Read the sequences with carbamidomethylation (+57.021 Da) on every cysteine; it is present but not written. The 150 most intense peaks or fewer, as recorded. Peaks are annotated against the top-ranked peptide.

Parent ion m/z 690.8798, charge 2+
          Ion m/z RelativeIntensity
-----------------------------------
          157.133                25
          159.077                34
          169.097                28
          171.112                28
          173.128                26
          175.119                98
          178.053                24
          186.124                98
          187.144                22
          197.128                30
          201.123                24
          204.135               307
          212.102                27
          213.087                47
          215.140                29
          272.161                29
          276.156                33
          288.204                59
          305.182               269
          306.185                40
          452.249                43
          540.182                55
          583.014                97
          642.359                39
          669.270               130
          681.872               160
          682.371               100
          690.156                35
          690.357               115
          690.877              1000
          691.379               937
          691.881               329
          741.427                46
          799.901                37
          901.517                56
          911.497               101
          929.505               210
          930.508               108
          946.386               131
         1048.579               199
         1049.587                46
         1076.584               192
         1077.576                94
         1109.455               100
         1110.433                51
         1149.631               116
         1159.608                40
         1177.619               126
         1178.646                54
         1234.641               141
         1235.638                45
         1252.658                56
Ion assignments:
204.135	y2
305.182	y3
452.249	y4
201.123	b2
642.359	b6
741.427	b7
929.505	b9
1076.584	b10
1177.619	b11
1234.641	b12
186.124	y2-H2O
911.497	b9-H2O
1159.608	b11-H2O
173.128	a2
1048.579	a10
1149.631	a11
681.872	precursor-H2O(2+)
690.877	precursor(2+)
159.077	int. TG
306.185	y3 isotope
682.371	precursor-H2O(2+) isotope
691.379	precursor(2+) isotope
691.881	precursor(2+) 2nd isotope
930.508	b9 isotope
1049.587	a10 isotope
1235.638	b12 isotope
Best match: LSVRGEVSTFTGK
Match confidence: 99%
PTMs: none | Molecular formula: C60H101N17O20 | Theoretical neutral mass: 1379.7409 Da | Intensity explained: 76% | Bond coverage: 7 of 12 | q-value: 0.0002 | From protein: Malectin (Mlec, Q6ZQI3) | Position in protein: 177-189 | Protein's organism: Mus musculus

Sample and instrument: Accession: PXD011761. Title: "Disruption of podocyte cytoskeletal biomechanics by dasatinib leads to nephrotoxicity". Sample organism: Mus musculus. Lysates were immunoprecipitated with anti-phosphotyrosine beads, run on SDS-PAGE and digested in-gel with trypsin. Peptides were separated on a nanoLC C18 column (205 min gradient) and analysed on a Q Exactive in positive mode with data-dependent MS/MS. Protein cleavage by trypsin. For these measurements the instrument was Q Exactive.